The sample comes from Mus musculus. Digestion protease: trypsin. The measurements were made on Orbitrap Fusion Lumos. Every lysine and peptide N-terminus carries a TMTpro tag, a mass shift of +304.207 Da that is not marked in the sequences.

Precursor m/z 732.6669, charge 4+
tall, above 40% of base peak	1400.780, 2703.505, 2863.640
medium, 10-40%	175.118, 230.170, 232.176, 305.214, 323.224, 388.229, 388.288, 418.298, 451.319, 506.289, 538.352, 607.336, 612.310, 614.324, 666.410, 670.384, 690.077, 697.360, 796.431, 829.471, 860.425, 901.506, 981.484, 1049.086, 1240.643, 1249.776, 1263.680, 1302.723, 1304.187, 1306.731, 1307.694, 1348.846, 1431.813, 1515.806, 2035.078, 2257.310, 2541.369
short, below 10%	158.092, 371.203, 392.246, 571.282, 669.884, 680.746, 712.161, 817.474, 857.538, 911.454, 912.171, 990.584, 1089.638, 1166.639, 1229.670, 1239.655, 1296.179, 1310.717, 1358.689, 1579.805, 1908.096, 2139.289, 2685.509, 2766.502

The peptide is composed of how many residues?
A total of 18 residues.

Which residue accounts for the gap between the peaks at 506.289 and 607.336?
The spacing of 101.047 matches threonine (T), whose residue mass is 101.048.

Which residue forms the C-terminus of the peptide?
Arginine [R].

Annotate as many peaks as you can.
* 175.12 = y1 +R
* 388.23 = y3 +VN
* 614.32 = y5 +PE
* 860.43 = y7 +VM[+15.9949]
* 1579.81 = y11
* 392.25 = b1 +S
* 506.29 = b2 +N
* 607.34 = b3 +T
* 817.47 = b5 +PI
* 1249.78 = b6 +K
* 1348.85 = b7 +V
* 690.08 = b11(3+)
* 158.09 = y1-17
* 371.20 = y3-17
* 697.36 = y6-64
* 796.43 = y7-64
* 911.45 = y8-64
* 1400.78 = y10-64
* 1515.81 = y11-64
* 2257.31 = y15-64
* 666.41 = b7-17(2+)
* 857.54 = PIKVD internal
* 305.21 = intact tag

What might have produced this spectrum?
SNTPIKVDGKDVM[+15.9949]PEVNR
ID confidence: 99%

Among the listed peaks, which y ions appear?
y1, y3, y5, y7 and y11.

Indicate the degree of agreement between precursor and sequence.
Theoretical m/z 732.6665; mass error +0.6 ppm.

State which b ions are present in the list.
b1, b2, b3, b5, b6, b7 and b11.

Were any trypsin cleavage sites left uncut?
2 (after K6 and K10).